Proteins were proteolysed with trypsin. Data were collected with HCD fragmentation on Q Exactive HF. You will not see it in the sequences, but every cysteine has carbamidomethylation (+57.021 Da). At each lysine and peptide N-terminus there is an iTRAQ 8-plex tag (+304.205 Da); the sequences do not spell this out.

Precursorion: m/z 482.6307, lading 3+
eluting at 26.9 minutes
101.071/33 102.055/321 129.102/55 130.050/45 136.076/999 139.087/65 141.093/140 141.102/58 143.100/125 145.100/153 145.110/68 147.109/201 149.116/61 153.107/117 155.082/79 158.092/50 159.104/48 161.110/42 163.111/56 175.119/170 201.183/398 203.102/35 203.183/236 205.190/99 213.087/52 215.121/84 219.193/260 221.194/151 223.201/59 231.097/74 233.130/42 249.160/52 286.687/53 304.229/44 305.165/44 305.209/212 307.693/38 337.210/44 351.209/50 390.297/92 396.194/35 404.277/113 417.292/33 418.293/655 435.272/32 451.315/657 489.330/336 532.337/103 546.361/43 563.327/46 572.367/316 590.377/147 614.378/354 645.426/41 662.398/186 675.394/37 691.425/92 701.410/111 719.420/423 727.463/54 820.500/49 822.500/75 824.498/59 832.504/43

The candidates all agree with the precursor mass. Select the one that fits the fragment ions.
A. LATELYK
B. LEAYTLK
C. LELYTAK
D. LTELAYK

Option A. For the b and y ions, the match counts are 9 for A, 2 for B, 2 for C and 5 for D.

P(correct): 99%
Marked peaks: 136.076 -> imm. Y | 451.315 -> y1 | 418.293 -> b1 | 719.420 -> b4 | 614.378 -> y2 | 489.330 -> b2 | 102.055 -> imm. E | 572.367 -> b3-H2O | 305.209 -> whole tag | 590.377 -> b3 | 701.410 -> b4-H2O | 390.297 -> a1 | 691.425 -> a4 | 231.097 -> internal-TE | 727.463 -> y3 | 213.087 -> internal-TE-H2O | 832.504 -> b5 | 307.693 -> y2++ | 203.102 -> internal-TE-CO